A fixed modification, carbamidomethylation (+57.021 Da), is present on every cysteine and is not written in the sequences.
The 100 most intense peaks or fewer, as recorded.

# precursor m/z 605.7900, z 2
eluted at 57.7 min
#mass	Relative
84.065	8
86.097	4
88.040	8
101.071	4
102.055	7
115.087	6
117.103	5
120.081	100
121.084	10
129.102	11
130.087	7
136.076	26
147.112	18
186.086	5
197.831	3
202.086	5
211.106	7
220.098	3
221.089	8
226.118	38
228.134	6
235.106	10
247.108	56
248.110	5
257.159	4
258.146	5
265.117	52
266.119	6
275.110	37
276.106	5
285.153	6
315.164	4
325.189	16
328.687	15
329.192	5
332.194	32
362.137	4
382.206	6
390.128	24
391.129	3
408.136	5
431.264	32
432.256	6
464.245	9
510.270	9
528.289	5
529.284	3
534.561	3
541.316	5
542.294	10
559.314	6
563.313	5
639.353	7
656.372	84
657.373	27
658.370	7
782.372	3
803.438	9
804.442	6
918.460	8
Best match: EYDFPQVGQK (high)
Modifications: none
Error: -1.0 ppm
Intensity explained: 72%
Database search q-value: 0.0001
Source protein: Saccharopine dehydrogenase (lys1, A0A0H2ZP94)
Neutral mass: 1209.565 Da
Order not shown by the fragments: E1-Y2, G8-Q9
Ions assigned:
120.081 → Imm-F
656.372 → y(6)
265.117 → a(2)
226.118 → PQ internal
431.264 → y(4)
332.194 → y(3)
657.373 → y(6) iso1
136.076 → Imm-Y
390.128 → b(3)-H2O
147.112 → y(1)
328.687 → y(6)++
129.102 → y(1)-H2O
121.084 → Imm-F iso1
542.294 → y(5)-NH3
803.438 → y(7)
918.460 → y(8)
88.040 → Imm-D
130.087 → y(1)-NH3
102.055 → a(1)
639.353 → y(6)-NH3
559.314 → y(5)
804.442 → y(7) iso1
228.134 → QV internal
382.206 → PQVG internal
266.119 → a(2) iso1
285.153 → QVG internal
408.136 → b(3)
329.192 → y(6)++ iso1
186.086 → GQ internal
258.146 → y(2)-NH3
315.164 → y(3)-NH3
101.071 → Imm-Q
257.159 → y(2)-H2O
391.129 → b(3)-H2O iso1

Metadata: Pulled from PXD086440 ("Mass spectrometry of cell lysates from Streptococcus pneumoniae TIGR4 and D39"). Species in the dataset: Streptococcus pneumoniae TIGR4 and Streptococcus pneumoniae D39. Recorded for this sample: strain: TIGR4; genotype: wild type; material: cell lysate; extract: size-exclusion fractions 4-5, >10 kDa, SDS-PAGE band. The peptides come from proteins digested with trypsin. Instrument of acquisition: Q Exactive HF.